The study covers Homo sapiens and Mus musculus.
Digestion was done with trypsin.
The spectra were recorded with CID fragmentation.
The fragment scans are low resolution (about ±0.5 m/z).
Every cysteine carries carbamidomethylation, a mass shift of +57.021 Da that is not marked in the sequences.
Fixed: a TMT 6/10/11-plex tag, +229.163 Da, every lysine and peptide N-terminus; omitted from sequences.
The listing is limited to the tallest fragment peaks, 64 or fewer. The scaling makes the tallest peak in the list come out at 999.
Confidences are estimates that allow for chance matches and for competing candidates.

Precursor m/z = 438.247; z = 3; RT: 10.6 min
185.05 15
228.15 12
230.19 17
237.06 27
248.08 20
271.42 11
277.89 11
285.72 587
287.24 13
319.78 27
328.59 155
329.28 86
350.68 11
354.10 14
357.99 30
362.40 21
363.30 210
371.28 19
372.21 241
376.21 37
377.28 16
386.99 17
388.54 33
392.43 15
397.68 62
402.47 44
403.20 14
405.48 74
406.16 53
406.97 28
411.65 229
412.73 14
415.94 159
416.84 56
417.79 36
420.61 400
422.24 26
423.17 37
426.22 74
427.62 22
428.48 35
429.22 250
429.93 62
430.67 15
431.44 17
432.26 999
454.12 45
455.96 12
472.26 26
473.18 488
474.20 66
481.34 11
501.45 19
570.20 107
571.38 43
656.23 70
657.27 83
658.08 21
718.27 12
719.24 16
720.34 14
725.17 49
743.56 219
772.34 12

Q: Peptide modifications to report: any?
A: No, there is none to report.

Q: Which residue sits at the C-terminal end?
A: That is lysine (K).

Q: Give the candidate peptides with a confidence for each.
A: SHSDSPPK
Match confidence: 99%

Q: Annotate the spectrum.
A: y2^2 237.06, y3^2 285.72, b4^2 328.59, y4^2 329.28, b5-H2O^2 363.30, b5^2 372.21, y1 376.21, b6-H2O^2 411.65, b6^2 420.61, a2 426.22, p-H2O^3 432.26, b2 454.12, y2 473.18, y2 iso1 474.20, y3 570.20, y3 iso1 571.38, b4 656.23, y4 657.27, y4 iso1 658.08, b5-H2O 725.17

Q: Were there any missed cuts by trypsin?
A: No site was missed.